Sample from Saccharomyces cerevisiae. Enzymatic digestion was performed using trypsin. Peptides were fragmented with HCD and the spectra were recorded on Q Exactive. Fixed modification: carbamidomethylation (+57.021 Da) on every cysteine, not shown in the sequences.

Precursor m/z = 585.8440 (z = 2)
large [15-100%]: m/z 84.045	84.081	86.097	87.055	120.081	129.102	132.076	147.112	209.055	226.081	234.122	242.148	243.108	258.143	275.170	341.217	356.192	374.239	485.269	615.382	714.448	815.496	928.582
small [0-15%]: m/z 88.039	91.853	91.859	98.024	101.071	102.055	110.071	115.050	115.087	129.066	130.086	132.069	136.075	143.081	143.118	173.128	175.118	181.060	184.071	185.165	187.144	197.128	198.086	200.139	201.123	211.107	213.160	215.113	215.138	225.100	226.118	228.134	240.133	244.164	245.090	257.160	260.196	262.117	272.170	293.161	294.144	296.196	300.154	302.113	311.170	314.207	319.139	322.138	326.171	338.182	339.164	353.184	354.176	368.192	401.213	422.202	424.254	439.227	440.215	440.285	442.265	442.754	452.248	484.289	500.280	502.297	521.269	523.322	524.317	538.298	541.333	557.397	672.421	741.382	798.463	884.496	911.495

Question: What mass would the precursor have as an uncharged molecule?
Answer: The value is 1169.673 Da, the product of (m/z − 1.00728) and 2.

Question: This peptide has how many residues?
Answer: Its length is 10 residues.

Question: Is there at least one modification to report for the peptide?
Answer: Modifications to report: none.

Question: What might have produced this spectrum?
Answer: NQITVLQVQK (confidence 0.99)

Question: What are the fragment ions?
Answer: 147.112 -> y1; 275.170 -> y2; 374.239 -> y3; 502.297 -> y4; 615.382 -> y5; 714.448 -> y6; 815.496 -> y7; 928.582 -> y8; 243.108 -> b2; 356.192 -> b3; 129.102 -> y1-H2O; 130.086 -> y1-NH3; 257.160 -> y2-H2O; 258.143 -> y2-NH3; 484.289 -> y4-H2O; 485.269 -> y4-NH3; 798.463 -> y7-NH3; 225.100 -> b2-H2O; 226.081 -> b2-NH3; 338.182 -> b3-H2O; 339.164 -> b3-NH3; 439.227 -> b4-H2O; 440.215 -> b4-NH3; 538.298 -> b5-H2O; 87.055 -> a1; 215.113 -> a2; 173.128 -> int TV-CO; 185.165 -> int VL-CO; 187.144 -> int IT-CO; 197.128 -> int IT-H2O; 200.139 -> int QV-CO; 201.123 -> int TV; 213.160 -> int VL; 215.138 -> int IT; 228.134 -> int QV; 242.148 -> int QI; 296.196 -> int ITV-H2O; 314.207 -> int ITV; 341.217 -> int VLQ; 440.285 -> int VLQV; 442.265 -> int QITV; 84.045 -> imm(Q-NH3); 84.081 -> imm(K-NH3); 86.097 -> imm(L/I); 101.071 -> imm(Q)

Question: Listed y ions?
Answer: y1, y2, y3, y4, y5, y6, y7 and y8.